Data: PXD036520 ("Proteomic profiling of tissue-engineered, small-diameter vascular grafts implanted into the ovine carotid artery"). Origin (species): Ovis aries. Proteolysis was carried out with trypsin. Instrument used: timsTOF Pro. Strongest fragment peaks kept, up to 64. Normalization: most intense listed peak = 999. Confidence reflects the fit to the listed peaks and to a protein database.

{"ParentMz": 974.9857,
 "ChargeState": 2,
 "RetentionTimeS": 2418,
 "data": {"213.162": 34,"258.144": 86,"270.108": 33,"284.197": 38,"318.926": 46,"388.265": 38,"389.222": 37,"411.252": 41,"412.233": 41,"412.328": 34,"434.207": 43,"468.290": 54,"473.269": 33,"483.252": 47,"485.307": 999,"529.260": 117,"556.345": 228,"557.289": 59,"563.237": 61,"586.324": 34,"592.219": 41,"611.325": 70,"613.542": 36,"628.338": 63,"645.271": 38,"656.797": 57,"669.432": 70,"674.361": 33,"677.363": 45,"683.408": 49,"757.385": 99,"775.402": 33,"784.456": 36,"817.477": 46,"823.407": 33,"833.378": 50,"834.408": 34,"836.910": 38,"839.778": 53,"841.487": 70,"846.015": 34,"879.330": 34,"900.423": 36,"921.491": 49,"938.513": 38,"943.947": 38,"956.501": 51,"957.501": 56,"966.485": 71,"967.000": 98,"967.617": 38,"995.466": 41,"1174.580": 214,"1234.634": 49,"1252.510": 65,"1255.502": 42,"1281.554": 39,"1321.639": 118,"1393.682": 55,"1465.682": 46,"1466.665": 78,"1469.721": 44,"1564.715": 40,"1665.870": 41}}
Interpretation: LVATDGAFSMDGDIAPLQK
Probability: 0.99
Modified residues: none | Precursor mass error: -2.2 ppm | Explained intensity: 56% | Bond coverage: 12 of 18 | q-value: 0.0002 | Neutral mass: 1947.957 Da
Annotation: 485.307 -> y4+ | 556.345 -> y5+ | 669.432 -> y6+ | 784.456 -> y7+ | 841.487 -> y8+ | 956.501 -> y9+ | 1174.580 -> y11+ | 1321.639 -> y12+ | 1564.715 -> y15+ | 833.378 -> y16++ | 213.162 -> b2+ | 284.197 -> b3+ | 557.289 -> b6+ | 628.338 -> b7+ | 775.402 -> b8+ | 258.144 -> y2-NH3+ | 468.290 -> y4-NH3+ | 938.513 -> y9-H2O+ | 757.385 -> b8-H2O+ | 966.485 -> precursor-NH3++ | 957.501 -> y9+ isotope